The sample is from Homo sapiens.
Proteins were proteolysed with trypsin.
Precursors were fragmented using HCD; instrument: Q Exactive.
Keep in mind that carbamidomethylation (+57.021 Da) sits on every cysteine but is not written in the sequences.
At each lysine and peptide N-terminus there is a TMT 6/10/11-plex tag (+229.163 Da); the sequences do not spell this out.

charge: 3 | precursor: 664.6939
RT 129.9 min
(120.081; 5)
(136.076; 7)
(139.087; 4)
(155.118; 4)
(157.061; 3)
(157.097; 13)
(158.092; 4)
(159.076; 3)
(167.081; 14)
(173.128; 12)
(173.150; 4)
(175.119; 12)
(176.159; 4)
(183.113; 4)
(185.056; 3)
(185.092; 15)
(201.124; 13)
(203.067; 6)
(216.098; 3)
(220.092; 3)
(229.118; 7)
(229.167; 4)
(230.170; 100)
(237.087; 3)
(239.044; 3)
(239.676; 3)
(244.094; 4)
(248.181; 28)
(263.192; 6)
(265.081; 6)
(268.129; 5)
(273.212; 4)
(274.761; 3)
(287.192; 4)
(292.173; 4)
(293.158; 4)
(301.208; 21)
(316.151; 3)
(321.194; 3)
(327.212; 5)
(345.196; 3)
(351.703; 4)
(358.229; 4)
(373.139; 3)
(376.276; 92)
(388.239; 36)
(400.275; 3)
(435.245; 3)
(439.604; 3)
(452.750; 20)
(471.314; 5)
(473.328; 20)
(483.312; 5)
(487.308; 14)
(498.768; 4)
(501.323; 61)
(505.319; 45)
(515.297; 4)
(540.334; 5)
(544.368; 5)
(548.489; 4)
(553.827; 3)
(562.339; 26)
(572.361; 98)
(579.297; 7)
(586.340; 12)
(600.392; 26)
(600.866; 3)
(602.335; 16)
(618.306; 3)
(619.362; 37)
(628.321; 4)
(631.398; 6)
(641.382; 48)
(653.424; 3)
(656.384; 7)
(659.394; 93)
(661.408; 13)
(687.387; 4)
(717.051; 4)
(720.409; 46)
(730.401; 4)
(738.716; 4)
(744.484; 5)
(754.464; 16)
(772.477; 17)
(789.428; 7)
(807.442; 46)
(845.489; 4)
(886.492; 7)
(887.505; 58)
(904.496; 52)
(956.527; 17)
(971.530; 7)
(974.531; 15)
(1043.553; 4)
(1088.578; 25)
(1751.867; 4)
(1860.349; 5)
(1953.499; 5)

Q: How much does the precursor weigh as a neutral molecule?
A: Using (m/z − 1.00728) × 3, the mass is 1991.060 Da.

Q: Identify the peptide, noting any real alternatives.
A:
1) ASLASLDSNPSTNEK | very strong

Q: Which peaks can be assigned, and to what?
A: int PS-28 (157.097) | int AS (159.076) | int PS-18 (167.081) | int SL-28 (173.128) | int SL-18 (183.113) | int DS-18 (185.056) | int PS (185.092) | int SL (201.124) | int DS (203.067) | int TN (216.098) | int LD (229.118) | intact tag (230.170) | int NE (244.094) | a1 (273.212) | b1 (301.208) | int SLD (316.151) | y4-18^2 (351.703) | y1 (376.276) | b2 (388.239) | y6^2 (452.750) | a3 (473.328) | b3-18 (483.312) | y2-18 (487.308) | b3 (501.323) | y2 (505.319) | a4 (544.368) | b4 (572.361) | y3-17 (602.335) | y3 (619.362) | a5 (631.398) | b5-18 (641.382) | b5 (659.394) | y4 (720.409) | a6 (744.484) | b6-18 (754.464) | b6 (772.477) | y5-18 (789.428) | y5 (807.442) | b7 (887.505) | y6 (904.496) | b8-18 (956.527) | b8 (974.531) | b9 (1088.578)

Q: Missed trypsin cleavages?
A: Zero.